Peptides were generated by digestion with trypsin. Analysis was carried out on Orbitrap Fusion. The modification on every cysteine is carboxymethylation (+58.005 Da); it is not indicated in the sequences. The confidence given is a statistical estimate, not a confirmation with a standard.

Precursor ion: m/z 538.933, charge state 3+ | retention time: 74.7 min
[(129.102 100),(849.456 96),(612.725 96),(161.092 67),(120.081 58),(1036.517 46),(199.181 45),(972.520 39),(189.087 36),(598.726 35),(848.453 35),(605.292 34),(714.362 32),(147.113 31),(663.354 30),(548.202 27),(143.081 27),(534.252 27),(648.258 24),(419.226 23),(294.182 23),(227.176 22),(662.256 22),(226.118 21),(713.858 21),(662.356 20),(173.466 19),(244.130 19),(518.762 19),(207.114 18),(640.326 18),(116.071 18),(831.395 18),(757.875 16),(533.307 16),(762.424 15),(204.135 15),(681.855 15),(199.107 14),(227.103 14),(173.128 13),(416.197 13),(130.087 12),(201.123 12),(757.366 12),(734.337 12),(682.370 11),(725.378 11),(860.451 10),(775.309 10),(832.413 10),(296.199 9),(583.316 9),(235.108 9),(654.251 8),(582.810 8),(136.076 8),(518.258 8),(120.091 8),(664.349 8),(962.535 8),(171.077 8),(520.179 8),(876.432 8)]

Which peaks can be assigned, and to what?
y1+ 147.113, y2+ 294.182, y3++ 204.135, y9+ 1036.517, y9++ 518.762, y10++ 582.810, y11++ 640.326, y12++ 713.858, y13++ 757.366, b2+ 189.087, y1-H2O+ 129.102, y1-NH3+ 130.087, y9-CH4SO+ 972.520, y12-CH4SO++ 681.855, y13-CH4SO++ 725.378, b2-H2O+ 171.077, a2+ 161.092, imm(F) 120.081, y10++ iso1 583.316, y12++ iso1 714.362, y13++ iso1 757.875

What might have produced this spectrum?
TSFDKPDQM[Oxidation]AALFK
Conf.: firm

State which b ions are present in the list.
b2.